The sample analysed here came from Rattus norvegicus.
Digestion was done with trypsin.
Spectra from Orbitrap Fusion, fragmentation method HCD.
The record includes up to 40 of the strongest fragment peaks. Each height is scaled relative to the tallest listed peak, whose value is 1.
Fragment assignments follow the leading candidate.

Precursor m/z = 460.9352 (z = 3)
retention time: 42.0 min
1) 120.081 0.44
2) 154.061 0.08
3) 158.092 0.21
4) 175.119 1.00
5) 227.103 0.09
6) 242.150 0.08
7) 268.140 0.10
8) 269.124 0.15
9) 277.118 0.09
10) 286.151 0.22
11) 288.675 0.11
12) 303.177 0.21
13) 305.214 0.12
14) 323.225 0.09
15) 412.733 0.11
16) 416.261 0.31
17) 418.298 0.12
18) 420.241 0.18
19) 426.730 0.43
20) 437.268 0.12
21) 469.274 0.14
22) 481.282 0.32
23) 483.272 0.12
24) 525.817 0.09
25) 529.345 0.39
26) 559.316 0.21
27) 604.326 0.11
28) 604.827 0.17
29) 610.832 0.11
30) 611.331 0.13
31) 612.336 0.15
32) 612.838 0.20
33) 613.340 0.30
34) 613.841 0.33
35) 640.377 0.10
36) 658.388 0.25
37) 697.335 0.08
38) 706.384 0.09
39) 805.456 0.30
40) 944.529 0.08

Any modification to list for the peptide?
Yes, list a TMTpro tag on the N-terminus.

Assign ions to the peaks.
- F immonium, 120.081
- y1-NH3, 158.092
- y1, 175.119
- int. LQ, 242.150
- int. FE, 277.118
- y2-NH3, 286.151
- b2 2+, 288.675
- y2, 303.177
- tag ion, 305.214
- y3, 416.261
- b1, 420.241
- b4 2+, 426.730
- y7 2+, 481.282
- b5 2+, 483.272
- y4, 529.345
- b2-NH3, 559.316
- y5-H2O, 640.377
- y5, 658.388
- b3-NH3, 706.384
- y6, 805.456
- y7-NH3, 944.529

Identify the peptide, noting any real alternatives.
1. (tmtpro)-DRFELLQR 0.99

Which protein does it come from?
Mitogen-activated protein kinase kinase kinase kinase (Map4k2, A6HZG5), residues 14 to 21.

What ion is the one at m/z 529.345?
It is y4 at m/z 529.345: the last 4 residues (LLQR), charge 1+.